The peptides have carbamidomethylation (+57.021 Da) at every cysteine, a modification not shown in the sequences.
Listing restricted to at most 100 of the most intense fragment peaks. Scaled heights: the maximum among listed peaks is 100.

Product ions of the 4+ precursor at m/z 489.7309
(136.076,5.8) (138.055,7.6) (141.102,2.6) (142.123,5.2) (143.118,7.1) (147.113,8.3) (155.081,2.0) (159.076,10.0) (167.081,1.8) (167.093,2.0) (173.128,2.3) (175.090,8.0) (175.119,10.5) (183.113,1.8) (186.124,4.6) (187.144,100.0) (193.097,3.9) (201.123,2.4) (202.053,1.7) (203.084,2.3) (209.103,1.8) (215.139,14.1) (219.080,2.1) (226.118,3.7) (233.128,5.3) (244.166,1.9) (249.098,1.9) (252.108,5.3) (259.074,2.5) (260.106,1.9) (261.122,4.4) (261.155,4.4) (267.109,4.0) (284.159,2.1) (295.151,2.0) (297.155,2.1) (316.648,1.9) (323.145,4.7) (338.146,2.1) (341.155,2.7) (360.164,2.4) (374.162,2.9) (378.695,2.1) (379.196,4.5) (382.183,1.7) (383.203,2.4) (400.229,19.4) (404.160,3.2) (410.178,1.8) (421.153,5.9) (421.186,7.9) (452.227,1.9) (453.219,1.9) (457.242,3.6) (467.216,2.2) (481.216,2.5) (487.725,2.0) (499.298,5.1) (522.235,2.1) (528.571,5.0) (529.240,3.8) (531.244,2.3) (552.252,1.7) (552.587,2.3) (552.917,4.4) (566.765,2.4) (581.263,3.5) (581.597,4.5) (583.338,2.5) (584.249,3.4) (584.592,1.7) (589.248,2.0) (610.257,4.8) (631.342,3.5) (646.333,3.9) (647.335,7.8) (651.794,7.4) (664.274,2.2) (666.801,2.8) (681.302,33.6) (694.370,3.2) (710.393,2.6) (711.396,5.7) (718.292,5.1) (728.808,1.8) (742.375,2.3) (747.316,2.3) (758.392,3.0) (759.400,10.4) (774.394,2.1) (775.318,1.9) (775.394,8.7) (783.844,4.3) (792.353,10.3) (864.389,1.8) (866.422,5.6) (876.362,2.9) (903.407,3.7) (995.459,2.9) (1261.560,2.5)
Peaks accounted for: 147.113 y1 | 261.155 y2 | 421.186 y3 | 584.249 y4 | 681.302 y5 | 341.155 y5++ | 866.422 y7 | 995.459 y8 | 566.765 y9++ | 1261.560 y10 | 666.801 y11++ | 792.353 y14++ | 528.571 y14+++ | 552.252 y15+++ | 581.263 y16+++ | 215.139 b2 | 404.160 y3-NH3 | 664.274 y5-NH3 | 783.844 y14-NH3++ | 284.159 b3-H2O | 187.144 a2 | 159.076 int SA | 173.128 int LS-CO | 183.113 int LS-H2O | 186.124 int GK | 201.123 int LS | 209.103 int HA | 233.128 int PY-CO | 249.098 int EH-H2O | 252.108 int GGH | 261.122 int PY | 267.109 int EH | 323.145 int AGGH | 338.146 int HAE | 421.153 int PYC | 452.227 int HEGK | 136.076 Y immonium | 552.587 y15+++ M+1 | 552.917 y15+++ M+2 | 581.597 y16+++ M+1
Rank 1: TLSAGGHAEHEGKPYCNK, very strong
Modifications: only the fixed ones
Formula: C82H126N26O28S
Calculated mass: 1954.8956 Da
Backbone bonds with an ion: 13 of 17
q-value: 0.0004
Protein: LIM zinc-binding domain-containing protein (crip1, A0A671YX93)
Position in protein: 37-54
Taxon: Sparus aurata
Residues the ladder does not order: T1-L2, G5-H7, G12-K13

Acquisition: Sample species: Sparus aurata. The sample: material: skin mucus; treatment: hypoxia. The digest was prepared with trypsin. Instrument of acquisition: Q Exactive.